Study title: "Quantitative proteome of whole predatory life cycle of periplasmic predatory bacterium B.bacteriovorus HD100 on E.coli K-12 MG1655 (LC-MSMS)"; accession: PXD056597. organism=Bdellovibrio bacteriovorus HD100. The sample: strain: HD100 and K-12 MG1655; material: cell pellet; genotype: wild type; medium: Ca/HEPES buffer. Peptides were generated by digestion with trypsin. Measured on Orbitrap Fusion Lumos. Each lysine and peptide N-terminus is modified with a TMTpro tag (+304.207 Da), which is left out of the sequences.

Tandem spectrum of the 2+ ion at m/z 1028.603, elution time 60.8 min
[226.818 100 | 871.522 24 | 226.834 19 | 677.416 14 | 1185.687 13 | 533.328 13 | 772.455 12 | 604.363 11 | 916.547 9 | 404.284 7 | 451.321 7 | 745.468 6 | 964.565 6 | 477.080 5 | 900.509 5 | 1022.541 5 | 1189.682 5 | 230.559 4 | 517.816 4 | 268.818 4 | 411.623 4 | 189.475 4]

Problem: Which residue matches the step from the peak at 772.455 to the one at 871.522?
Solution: The spacing of 99.067 matches valine (V), whose residue mass is 99.068.

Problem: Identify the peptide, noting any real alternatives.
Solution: VEAPAVPATPAAPEK, confident

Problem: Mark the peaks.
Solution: 404.284 b1 | 451.321 y1 | 533.328 b2 | 604.363 b3 | 677.416 y3 | 772.455 b5 | 871.522 b6 | 916.547 y6 | 1185.687 y9